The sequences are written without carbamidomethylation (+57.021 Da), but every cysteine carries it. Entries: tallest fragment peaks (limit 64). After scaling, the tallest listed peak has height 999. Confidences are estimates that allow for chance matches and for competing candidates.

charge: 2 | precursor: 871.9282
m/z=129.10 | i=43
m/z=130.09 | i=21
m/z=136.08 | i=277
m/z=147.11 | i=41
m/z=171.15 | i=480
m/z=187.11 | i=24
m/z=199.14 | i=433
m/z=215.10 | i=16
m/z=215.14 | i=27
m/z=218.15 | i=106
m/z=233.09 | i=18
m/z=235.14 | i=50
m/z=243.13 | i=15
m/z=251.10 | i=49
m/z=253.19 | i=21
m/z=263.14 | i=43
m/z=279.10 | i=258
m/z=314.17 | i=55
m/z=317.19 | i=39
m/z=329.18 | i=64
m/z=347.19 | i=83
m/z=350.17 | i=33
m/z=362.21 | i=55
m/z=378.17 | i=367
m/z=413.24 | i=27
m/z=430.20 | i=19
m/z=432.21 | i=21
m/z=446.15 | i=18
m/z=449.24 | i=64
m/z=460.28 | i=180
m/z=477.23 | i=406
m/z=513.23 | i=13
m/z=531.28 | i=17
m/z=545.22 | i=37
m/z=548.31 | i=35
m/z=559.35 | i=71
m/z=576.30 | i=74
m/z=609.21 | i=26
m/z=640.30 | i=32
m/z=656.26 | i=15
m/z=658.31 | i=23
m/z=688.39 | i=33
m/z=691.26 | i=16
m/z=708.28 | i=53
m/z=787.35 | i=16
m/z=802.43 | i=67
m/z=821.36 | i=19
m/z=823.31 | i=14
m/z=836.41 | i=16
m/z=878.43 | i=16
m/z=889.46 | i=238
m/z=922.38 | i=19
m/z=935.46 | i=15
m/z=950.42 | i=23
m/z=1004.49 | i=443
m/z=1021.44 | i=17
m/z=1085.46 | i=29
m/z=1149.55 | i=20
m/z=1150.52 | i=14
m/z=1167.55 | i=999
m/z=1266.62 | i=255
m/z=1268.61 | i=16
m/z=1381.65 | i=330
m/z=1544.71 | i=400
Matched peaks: {"147.11": "y1 +K", "218.15": "y2 +A", "347.19": "y3 +E", "460.28": "y4 +L", "559.35": "y5 +V", "688.39": "y6 +E", "802.43": "y7 +N", "889.46": "y8 +S", "1004.49": "y9 +D", "1167.55": "y10 +Y", "1266.62": "y11 +V", "1381.65": "y12 +D", "1544.71": "y13 +Y", "199.14": "b2 +VV", "362.21": "b3 +Y", "477.23": "b4 +D", "576.30": "b5 +V", "129.10": "y1-H2O", "130.09": "y1-NH3", "329.18": "y3-H2O", "1149.55": "y10-H2O", "1150.52": "y10-NH3", "171.15": "a2", "449.24": "a4", "548.31": "a5", "187.11": "internal DV-CO", "215.10": "internal DV", "215.14": "internal LE-CO", "235.14": "internal VY-CO", "243.13": "internal LE", "251.10": "internal YD-CO", "263.14": "internal VY", "279.10": "internal YD", "314.17": "internal LEA", "378.17": "internal VYD", "413.24": "internal VLEA", "430.20": "internal SNEV", "446.15": "internal DSNE", "136.08": "Y immonium"}
Assignment: VVYDVYDSNEVLEAK
Confidence: 0.99
PTMs: none
Formula: C78H119N17O28
Matched intensity: 92%
Bonds covered: 13 of 14
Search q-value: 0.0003
Protein: Putrescine-binding periplasmic protein SpuD (spuD, Q9I6J1)
Organism: Pseudomonas aeruginosa
Measured neutral mass: 1741.842 Da
Residues whose order the peaks leave open: none

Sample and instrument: Material from Pseudomonas aeruginosa BWHPSA046 was analysed. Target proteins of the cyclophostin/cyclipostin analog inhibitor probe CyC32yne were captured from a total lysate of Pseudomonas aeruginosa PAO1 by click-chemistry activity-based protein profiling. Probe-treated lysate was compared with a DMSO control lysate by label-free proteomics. Sample conditions: strain: PAO1; material: total cell lysate; extract: streptavidin enrichment of desthiobiotin-clicked proteins. Proteins were cut into peptides with trypsin. Analysis was carried out on Q Exactive Plus. The peak lists were processed by MaxQuant, which moves fragments of known charge to their 1+ m/z.